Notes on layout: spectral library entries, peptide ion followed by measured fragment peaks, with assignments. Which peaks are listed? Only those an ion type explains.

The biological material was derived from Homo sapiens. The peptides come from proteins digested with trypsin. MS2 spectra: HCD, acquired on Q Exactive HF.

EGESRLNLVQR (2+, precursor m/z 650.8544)
	157.11; 8 "y1-H2O"
	158.09; 12 "y1-NH3"
	169.06; 12 "b2-H2O"
	175.12; 100 "y1"
	187.07; 10 "b2"
	286.15; 30 "y2-NH3"
	298.10; 9 "b3-H2O"
	303.18; 18 "y2"
	316.11; 8 "b3"
	402.25; 21 "y3"
	493.30; 77 "y8++"
	515.33; 12 "y4"
	559.25; 9 "b5"
	586.33; 42 "y10++"
	629.37; 29 "y5"
	641.85; 60 "p-H2O++"
	742.46; 46 "y6"
	786.37; 10 "b7"
	881.44; 8 "b8-H2O"
	881.53; 11 "y7-NH3"
	899.45; 33 "b8"
	968.56; 17 "y8-NH3"
	970.53; 15 "a9"
	998.52; 30 "b9"
	1098.59; 17 "a10"
	1126.59; 30 "b10"
Reliability: 0.99

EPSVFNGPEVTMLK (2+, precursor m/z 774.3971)
	120.08; 62 "imm(F)"
	129.10; 37 "y1-H2O"
	147.11; 43 "y1"
	209.09; 73 "b2-H2O"
	260.20; 33 "y2"
	284.16; 31 "internal-PSV"
	296.12; 66 "b3-H2O"
	326.17; 27 "internal-PEV"
	391.24; 36 "y3"
	395.19; 91 "b4-H2O"
	492.28; 71 "y4"
	817.45; 27 "y7"
	874.47; 100 "y8"
	988.51; 61 "y9"
	1135.58; 83 "y10"
	1234.65; 28 "y11"
Reliability: 0.99